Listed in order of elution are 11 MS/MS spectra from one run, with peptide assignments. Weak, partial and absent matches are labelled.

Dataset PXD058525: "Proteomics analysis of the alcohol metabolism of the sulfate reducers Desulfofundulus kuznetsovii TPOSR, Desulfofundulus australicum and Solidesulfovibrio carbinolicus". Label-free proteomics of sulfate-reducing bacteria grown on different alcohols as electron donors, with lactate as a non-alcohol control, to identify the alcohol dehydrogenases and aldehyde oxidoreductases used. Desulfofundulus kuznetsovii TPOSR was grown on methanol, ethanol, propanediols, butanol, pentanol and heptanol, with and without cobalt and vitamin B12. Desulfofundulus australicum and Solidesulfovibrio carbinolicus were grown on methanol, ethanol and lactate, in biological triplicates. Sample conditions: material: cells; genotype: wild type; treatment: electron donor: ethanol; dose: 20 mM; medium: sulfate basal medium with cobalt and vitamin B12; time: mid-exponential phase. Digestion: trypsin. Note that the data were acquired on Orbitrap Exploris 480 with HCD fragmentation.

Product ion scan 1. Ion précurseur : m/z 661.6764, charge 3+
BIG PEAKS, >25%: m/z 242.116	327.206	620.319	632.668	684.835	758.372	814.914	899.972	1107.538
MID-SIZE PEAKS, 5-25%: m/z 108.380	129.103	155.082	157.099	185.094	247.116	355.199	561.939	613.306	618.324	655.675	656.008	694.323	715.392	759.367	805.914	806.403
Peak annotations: 129.103 -> y1-H2O; 155.082 -> int PG; 157.099 -> a2; 185.094 -> b2; 242.116 -> b3; 327.206 -> a4; 355.199 -> b4; 620.319 -> y11^2+; 632.668 -> y17^3+; 655.675 -> precursor-H2O^3+; 656.008 -> precursor-NH3^3+; 684.835 -> y12^2+; 715.392 -> y6; 758.372 -> y13^2+; 805.914 -> y14-H2O^2+; 806.403 -> y14-NH3^2+; 814.914 -> y14^2+; 899.972 -> y16^2+
Sequence: SPGIIFEHDSGKSHTSRK 90%
PTMs: none; Formula: C85H135N27O28; Cleavages seen: 8 of 17; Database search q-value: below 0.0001

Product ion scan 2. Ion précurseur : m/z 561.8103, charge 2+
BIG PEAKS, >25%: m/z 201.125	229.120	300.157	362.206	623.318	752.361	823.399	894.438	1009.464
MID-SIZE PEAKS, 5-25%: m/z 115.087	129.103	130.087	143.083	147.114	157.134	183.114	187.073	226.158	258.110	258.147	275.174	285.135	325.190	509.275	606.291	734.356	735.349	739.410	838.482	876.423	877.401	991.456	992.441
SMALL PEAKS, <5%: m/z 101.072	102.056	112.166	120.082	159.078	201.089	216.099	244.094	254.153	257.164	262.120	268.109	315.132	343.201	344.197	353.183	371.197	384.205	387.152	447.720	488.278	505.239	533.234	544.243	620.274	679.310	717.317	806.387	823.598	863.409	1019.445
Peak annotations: 120.082 -> imm(F); 129.103 -> y1-H2O; 130.087 -> y1-NH3; 147.114 -> y1; 285.135 -> b2; 384.205 -> b3; 488.278 -> y9^2+; 739.410 -> y7; 806.387 -> b7; 838.482 -> y8; 863.409 -> b8
Sequence: FHVHDGLGIK 90%
PTMs: none; Formula: C52H79N15O13; Cleavages seen: 6 of 9; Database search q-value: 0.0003
Further peaks fit a co-eluting peptide: LDAAENFSQK (2+), giving 229.120 -> b2; 275.174 -> y2; 300.157 -> b3; 362.206 -> y3; 509.275 -> y4; 623.318 -> y5; 752.361 -> y6; 823.399 -> y7; 894.438 -> y8; 1009.464 -> y9

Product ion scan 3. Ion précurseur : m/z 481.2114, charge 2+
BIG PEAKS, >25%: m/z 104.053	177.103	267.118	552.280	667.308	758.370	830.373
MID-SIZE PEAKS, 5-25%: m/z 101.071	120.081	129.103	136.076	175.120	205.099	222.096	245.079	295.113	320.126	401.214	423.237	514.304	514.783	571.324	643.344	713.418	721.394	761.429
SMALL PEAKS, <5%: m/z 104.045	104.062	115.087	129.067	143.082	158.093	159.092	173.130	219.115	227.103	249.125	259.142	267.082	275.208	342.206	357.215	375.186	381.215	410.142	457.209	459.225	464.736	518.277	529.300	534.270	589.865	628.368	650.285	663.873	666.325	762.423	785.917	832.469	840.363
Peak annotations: 104.053 -> imm(M); 120.081 -> imm(F); 136.076 -> imm(Y); 158.093 -> y1-NH3; 175.120 -> y1; 245.079 -> int DE; 249.125 -> int FT; 259.142 -> y2-NH3; 267.118 -> a2; 295.113 -> b2; 410.142 -> b3; 423.237 -> y3; 534.270 -> y4-H2O; 552.280 -> y4; 650.285 -> y5-NH3; 667.308 -> y5; 830.373 -> y6
Sequence: MYDEFTR 99%
PTMs: none; Formula: C42H60N10O14S; Cleavages seen: 5 of 6; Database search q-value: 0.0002

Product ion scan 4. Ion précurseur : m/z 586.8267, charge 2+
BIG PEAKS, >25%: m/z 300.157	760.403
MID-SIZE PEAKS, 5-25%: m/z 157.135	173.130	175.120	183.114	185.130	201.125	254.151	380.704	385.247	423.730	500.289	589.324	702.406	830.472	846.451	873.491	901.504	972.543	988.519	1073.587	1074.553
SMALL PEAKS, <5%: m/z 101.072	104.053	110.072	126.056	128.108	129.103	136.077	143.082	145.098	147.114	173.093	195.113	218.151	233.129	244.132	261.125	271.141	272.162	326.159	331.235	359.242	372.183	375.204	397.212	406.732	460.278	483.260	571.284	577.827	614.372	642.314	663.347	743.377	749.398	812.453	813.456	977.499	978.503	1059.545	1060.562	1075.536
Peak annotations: 136.077 -> imm(Y); 157.135 -> a2; 175.120 -> y1; 185.130 -> b2; 233.129 -> int PY-CO; 261.125 -> int PY; 272.162 -> a3; 300.157 -> b3; 380.704 -> y6^2+; 397.212 -> int ADIP; 483.260 -> y4-NH3; 500.289 -> y4; 577.827 -> precursor-H2O^2+; 663.347 -> y5; 743.377 -> y6-NH3; 760.403 -> y6; 873.491 -> y7; 988.519 -> y8; 1059.545 -> y9
Sequence: LADIPYPVER 90%
PTMs: none; Formula: C54H85N13O16; Cleavages seen: 7 of 9; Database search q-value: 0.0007
Further peaks fit a co-eluting peptide: VTAAQIEEIAK (2+), giving 147.114 -> y1; 201.125 -> b2; 218.151 -> y2; 331.235 -> y3; 460.278 -> y4; 589.324 -> y5; 702.406 -> y6; 830.472 -> y7; 901.504 -> y8; 972.543 -> y9; 1073.587 -> y10

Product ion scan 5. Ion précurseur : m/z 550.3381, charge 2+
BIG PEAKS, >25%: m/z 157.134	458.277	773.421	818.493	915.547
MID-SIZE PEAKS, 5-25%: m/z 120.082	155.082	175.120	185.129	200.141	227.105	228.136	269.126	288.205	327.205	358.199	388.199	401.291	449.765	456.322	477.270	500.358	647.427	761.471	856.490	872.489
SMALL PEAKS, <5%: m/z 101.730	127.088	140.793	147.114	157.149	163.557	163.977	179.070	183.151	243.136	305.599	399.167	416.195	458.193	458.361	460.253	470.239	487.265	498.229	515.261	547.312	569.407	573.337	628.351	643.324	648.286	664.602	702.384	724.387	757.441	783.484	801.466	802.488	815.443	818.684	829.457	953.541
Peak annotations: 120.082 -> imm(F); 127.088 -> int PG-CO; 155.082 -> int PG; 157.134 -> a2; 175.120 -> y1; 185.129 -> b2; 269.126 -> int PGN; 288.205 -> y2; 401.291 -> y3; 416.195 -> int PGNF; 449.765 -> y8-NH3^2+; 458.277 -> y8^2+; 500.358 -> y4; 515.261 -> int PGNFV; 628.351 -> int PGNFVI; 647.427 -> y5; 761.471 -> y6; 801.466 -> y7-NH3; 818.493 -> y7; 915.547 -> y8
Sequence: ALPGNFVILR 99%
PTMs: none; Formula: C52H86N14O12; Cleavages seen: 8 of 9; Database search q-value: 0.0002

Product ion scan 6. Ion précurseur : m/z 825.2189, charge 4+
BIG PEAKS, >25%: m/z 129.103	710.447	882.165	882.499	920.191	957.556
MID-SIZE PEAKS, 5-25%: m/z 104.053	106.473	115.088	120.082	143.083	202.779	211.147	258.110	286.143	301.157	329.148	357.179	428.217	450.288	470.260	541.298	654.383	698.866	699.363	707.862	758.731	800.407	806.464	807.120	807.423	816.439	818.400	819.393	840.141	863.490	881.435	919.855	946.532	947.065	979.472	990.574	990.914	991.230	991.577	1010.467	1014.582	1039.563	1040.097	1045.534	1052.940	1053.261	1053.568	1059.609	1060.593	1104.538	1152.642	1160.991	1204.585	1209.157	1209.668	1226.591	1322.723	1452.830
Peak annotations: 115.088 -> a2; 143.083 -> b2; 258.110 -> b3; 286.143 -> int DAV; 329.148 -> b4; 357.179 -> int ADAV; 428.217 -> b5; 541.298 -> b6; 654.383 -> b7; 710.447 -> y13^2+; 806.464 -> y22^3+; 863.490 -> b10-H2O; 882.165 -> y25^3+; 882.499 -> y25^3+ iso1; 919.855 -> y26^3+; 920.191 -> y26^3+ iso1; 946.532 -> y17^2+; 957.556 -> y27^3+; 990.574 -> y28^3+; 990.914 -> y28^3+ iso1; 1039.563 -> y18^2+; 1209.157 -> y22^2+; 1209.668 -> y22^2+ iso1; 1322.723 -> y25^2+
Sequence: AADAVLLGAVGGPKWDEIDPAIRPEKGLLGIR 90%
PTMs: none; Formula: C149H245N41O43; Cleavages seen: 10 of 31; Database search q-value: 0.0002

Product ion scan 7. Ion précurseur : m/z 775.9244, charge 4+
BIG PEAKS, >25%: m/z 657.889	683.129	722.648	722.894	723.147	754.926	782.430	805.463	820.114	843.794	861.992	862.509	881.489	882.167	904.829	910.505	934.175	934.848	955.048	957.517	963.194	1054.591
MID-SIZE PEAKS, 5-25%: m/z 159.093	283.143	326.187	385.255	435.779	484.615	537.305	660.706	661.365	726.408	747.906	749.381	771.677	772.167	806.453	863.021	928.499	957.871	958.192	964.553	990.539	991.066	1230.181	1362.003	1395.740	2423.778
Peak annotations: 159.093 -> imm(W); 283.143 -> b4-H2O; 484.615 -> y14^3+; 537.305 -> y16^3+; 657.889 -> y13^2+; 660.706 -> y19^3+; 722.648 -> y28^4+; 722.894 -> y28^4+ iso1; 723.147 -> y28^4+ iso2; 726.408 -> y14^2+; 754.926 -> y15^2+; 771.677 -> precursor-NH3^4+; 805.463 -> y16^2+; 820.114 -> y23^3+; 843.794 -> y24^3+; 861.992 -> y17^2+; 881.489 -> y25^3+; 910.505 -> y26^3+; 934.175 -> y27^3+; 955.048 -> y18^2+; 963.194 -> y28^3+; 990.539 -> y19^2+; 1054.591 -> y20^2+
Sequence: GGVSASLANHVQAWLTGHGAVVRPFSLAAAR 90%
PTMs: none; Formula: C138H218N44O38; Cleavages seen: 14 of 30; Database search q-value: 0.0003

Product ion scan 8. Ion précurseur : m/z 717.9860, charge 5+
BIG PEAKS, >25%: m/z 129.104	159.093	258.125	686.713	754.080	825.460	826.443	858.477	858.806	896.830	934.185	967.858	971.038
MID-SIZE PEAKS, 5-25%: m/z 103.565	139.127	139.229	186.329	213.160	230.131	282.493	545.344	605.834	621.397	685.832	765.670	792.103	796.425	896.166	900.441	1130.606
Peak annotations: 159.093 -> imm(W); 213.160 -> int IV; 230.131 -> a2; 258.125 -> b2; 545.344 -> y4; 686.713 -> y18^3+; 754.080 -> y20^3+; 825.460 -> y15^2+; 858.477 -> y23^3+; 858.806 -> y23^3+ iso1; 896.166 -> y24^3+; 900.441 -> b9; 934.185 -> y25^3+; 967.858 -> y26^3+; 1130.606 -> y20^2+
Sequence: WAEAAGVTNIVTLSDHRDAAFGQAYGLLIKELR 90%
PTMs: none; Formula: C161H253N45O48; Cleavages seen: 9 of 32; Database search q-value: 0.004

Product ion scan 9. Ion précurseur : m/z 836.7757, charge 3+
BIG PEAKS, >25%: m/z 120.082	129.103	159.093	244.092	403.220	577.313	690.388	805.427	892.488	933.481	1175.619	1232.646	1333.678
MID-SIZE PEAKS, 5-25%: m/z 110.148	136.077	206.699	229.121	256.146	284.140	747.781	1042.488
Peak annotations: 120.082 -> imm(F); 129.103 -> y1-H2O; 159.093 -> imm(W); 229.121 -> int LD; 244.092 -> int DQ; 256.146 -> int PW-CO; 284.140 -> int PW; 403.220 -> b7^2+; 577.313 -> b5; 690.388 -> b6; 805.427 -> b7; 892.488 -> y8; 933.481 -> b8; 1175.619 -> b10; 1232.646 -> y11; 1333.678 -> b12
Sequence: HQTPLLDQLETGPWPSFVSDIK 90%
PTMs: none; Formula: C115H174N28O35; Cleavages seen: 8 of 21; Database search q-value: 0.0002

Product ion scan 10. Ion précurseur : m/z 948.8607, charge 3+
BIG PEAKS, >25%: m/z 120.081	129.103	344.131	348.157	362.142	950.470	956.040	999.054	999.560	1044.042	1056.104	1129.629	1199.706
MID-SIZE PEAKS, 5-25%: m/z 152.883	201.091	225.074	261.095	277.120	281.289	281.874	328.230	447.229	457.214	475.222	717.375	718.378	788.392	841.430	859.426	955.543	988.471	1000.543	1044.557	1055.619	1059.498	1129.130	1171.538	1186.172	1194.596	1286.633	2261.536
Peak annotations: 120.081 -> imm(F); 129.103 -> y1-H2O; 261.095 -> b2; 344.131 -> b3-H2O; 362.142 -> b3; 447.229 -> a4; 457.214 -> b4-H2O; 475.222 -> b4; 717.375 -> b6-H2O; 955.543 -> y20^2+; 999.054 -> y21^2+; 999.560 -> y21^2+ iso1; 1129.130 -> y23^2+; 1199.706 -> y12
Sequence: METILFISPVAADGSLPKASLEALTAAK 90%
PTMs: none; Formula: C128H214N30O40S; Cleavages seen: 7 of 27; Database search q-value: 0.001

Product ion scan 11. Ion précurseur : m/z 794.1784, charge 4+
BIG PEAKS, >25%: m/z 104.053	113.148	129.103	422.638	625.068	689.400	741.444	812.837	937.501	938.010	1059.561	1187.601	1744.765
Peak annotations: 104.053 -> imm(M); 129.103 -> y1-H2O; 689.400 -> y7; 741.444 -> b7; 937.501 -> y17^2+; 938.010 -> y17^2+ iso1; 1059.561 -> y10; 1187.601 -> b11
Sequence: LSKLEAVAEDMLMEVDKVLQNQLIAMGGK 60% or something unlisted 40%